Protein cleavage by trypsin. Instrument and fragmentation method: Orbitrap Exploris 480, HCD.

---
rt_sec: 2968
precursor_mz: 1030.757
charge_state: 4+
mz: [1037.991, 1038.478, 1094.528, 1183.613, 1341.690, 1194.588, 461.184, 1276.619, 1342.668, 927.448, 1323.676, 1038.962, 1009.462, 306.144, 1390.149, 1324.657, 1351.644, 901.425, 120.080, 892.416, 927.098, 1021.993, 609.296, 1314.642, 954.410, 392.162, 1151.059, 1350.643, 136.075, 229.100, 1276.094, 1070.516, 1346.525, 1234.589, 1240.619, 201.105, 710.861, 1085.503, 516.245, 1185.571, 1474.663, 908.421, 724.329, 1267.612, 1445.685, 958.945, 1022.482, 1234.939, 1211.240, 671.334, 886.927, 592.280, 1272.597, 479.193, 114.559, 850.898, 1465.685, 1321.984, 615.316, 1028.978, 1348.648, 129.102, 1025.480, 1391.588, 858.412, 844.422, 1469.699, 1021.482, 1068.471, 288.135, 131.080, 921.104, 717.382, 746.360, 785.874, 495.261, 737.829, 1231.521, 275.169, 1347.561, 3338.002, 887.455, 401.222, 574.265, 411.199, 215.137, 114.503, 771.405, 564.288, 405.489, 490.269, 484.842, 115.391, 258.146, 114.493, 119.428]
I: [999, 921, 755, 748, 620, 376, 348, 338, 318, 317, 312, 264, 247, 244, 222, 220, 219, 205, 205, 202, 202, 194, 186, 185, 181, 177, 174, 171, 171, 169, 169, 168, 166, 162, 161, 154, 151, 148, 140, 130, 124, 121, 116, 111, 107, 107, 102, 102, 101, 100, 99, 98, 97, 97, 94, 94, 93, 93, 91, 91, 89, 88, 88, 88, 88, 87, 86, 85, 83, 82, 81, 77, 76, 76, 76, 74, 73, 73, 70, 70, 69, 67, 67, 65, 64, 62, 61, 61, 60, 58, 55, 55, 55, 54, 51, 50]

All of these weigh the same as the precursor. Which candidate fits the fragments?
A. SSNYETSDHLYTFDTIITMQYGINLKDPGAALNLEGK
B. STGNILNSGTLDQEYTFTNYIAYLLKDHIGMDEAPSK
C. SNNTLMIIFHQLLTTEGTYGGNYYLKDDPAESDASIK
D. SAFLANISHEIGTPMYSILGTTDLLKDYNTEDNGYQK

Candidate D: SAFLANISHEIGTPMYSILGTTDLLKDYNTEDNGYQK. How many b and y ions match? 0 for A, 2 for B, 2 for C and 31 for D.

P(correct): 99%
Ion assignments: 120.08: immonium F, 129.10: y1-H2O, 131.08: a2, 136.08: immonium Y, 201.11: int(PM-CO), 229.10: int(PM), 258.15: y2-NH3, 275.17: y2, 288.14: b3-H2O, 306.14: b3, 392.16: int(PMY), 401.22: b4-H2O, 479.19: int(PMYS), 490.27: b5, 495.26: y4, 592.28: y5-NH3, 609.30: y5, 671.33: b13(2+), 710.86: b14-H2O(2+), 717.38: b7, 724.33: y6, 737.83: y12(2+), 850.90: y14(2+), 858.41: b16-NH3(2+), 901.43: b17-H2O(2+), 908.42: y15(2+), 927.10: y24(3+), 954.41: y8, 958.95: y16(2+), 1009.46: y17(2+), 1028.98: y18-H2O(2+), 1037.99: y18(2+), 1068.47: y9, 1070.52: b10, 1085.50: y19-H2O(2+), 1094.53: y19(2+), 1151.06: y20(2+), 1183.61: b11, 1185.57: y21-H2O(2+), 1194.59: y21(2+), 1231.52: y10, 1234.59: y33(3+), 1240.62: b12, 1267.61: y22-NH3(2+), 1276.09: y22(2+), 1323.68: b25(2+), 1324.66: b13-NH3, 1341.69: b13, 1346.53: y11, 1390.15: y24(2+), 1474.66: y12